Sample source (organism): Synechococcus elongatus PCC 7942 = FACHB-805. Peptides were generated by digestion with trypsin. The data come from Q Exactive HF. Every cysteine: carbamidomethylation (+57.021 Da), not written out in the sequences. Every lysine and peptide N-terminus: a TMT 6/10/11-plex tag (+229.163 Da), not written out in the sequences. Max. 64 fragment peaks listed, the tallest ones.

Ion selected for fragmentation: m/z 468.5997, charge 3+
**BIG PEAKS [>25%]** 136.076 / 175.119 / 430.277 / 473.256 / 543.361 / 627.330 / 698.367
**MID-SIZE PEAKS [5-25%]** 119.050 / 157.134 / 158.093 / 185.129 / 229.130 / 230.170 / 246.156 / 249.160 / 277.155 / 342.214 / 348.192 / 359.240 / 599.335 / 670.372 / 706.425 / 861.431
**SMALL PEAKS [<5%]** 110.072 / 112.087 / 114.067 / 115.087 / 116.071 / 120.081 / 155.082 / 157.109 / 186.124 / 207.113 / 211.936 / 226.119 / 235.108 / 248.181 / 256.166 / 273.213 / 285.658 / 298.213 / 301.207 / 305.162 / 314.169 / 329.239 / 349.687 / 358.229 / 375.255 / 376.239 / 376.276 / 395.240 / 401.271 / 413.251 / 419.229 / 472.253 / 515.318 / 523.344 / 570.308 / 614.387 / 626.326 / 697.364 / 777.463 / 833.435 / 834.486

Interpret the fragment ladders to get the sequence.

For the precursor at m/z 468.5997 in charge state 3+, the neutral mass is 1402.777 Da.

y ions, from the C-terminus, starting at water plus a proton (19.018):
y1 175.119: +156.101 = R
y2 246.156: +71.037 = A
y3 359.240: +113.084 = L/I
y4 430.277: +71.037 = A
y5 543.361: +113.084 = L/I
y6 706.425: +163.064 = Y
y7 777.463: +71.038 = A
y8 834.486: +57.023 = G
What is left from the last y ion to MH+: 569.30 = a gap that this step does not resolve

b ions, from the N-terminus, starting at a proton (1.007):
b1 301.207: +300.200 = A with the terminal +229.16
b2 358.229: +57.022 = G
b3 473.256: +115.027 = D
b4 570.308: +97.052 = P
b5 627.330: +57.022 = G
b6 698.367: +71.037 = A
b7 861.431: +163.064 = Y

Calculated mass 1402.777 Da; matched peptide AGDPGAYLALAR. The steps do not tell L from I, so the letters chosen there are not shown by the ladders.

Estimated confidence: 0.99
Identified fragments: immonium Y 136.08 | b3 473.26 | y4 430.28 | b5 627.33 | b6 698.37 | y5 543.36 | y1 175.12 | a6 670.37 | y6 706.43 | y2-NH3 229.13 | y3 359.24 | LA internal 185.13 | YL-CO internal 249.16 | tag ion 230.17 | LA-CO internal 157.13 | y1-NH3 158.09 | b7 861.43 | y2 246.16 | YL internal 277.16 | AYL internal 348.19 | y3-NH3 342.21 | a5 599.34 | a7 833.44 | b2 358.23 | b1 301.21 | y7 777.46 | y4-NH3 413.25 | AY-CO internal 207.11 | b4 570.31 | y8 834.49 | LAL internal 298.21 | immonium R-NH3 112.09 | ALA internal 256.17 | a1 273.21 | PG internal 155.08 | AY internal 235.11 | PGA internal 226.12 | y1-H2O 157.11 | AYLA internal 419.23